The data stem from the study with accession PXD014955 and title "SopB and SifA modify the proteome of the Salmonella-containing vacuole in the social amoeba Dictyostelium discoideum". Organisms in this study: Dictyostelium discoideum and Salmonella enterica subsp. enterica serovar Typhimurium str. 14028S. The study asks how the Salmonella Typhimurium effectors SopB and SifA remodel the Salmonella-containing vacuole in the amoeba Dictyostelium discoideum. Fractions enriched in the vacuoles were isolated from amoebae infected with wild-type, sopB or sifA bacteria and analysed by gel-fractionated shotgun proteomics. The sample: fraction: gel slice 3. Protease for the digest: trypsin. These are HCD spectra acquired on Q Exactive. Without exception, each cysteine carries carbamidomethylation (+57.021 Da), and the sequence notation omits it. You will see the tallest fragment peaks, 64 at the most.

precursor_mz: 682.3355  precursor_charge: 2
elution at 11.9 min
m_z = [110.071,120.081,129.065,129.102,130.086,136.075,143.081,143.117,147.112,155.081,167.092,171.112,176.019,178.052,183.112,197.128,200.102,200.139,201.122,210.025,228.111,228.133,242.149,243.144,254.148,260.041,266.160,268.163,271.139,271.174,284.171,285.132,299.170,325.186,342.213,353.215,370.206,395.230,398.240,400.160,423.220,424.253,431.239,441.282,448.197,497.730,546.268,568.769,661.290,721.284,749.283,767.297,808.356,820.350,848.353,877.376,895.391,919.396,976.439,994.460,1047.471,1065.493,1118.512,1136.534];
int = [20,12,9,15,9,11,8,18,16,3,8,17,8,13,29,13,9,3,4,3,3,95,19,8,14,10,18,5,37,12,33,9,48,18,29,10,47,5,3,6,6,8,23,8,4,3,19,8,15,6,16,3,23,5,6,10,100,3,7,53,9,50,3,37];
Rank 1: GAVAAVSFDDFHK
Estimated confidence: 99%
Formula: C62H90N16O19; Calculated mass: 1362.6568 Da; Precursor mass error: -0.3 ppm; Explained intensity: 74%; Backbone bonds with an ion: 11 of 12; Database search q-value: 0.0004; From protein: Major vault protein alpha (mvpA, P34118); Species: Dictyostelium discoideum; Neutral mass: 1362.656 Da
Fragment annotation: 110.071: Imm-H, 120.081: Imm-F, 129.065: b2, 129.102: y1-H2O, 130.086: y1-NH3, 143.081: internal AA, 143.117: internal AV-CO, 147.112: y1, 171.112: internal AV, 200.139: a3, 228.133: b3, 242.149: internal AVA, 266.160: y2-H2O, 271.174: a4, 284.171: y2, 285.132: internal FH, 299.170: b4, 342.213: a5, 370.206: b5, 400.160: internal DFH, 431.239: y3, 448.197: y7²⁺, 497.730: y8²⁺, 546.268: y4, 568.769: y10²⁺, 661.290: y5, 808.356: y6, 877.376: y7-H2O, 895.391: y7, 976.439: y8-H2O, 994.460: y8, 1065.493: y9, 1118.512: y10-H2O, 1136.534: y10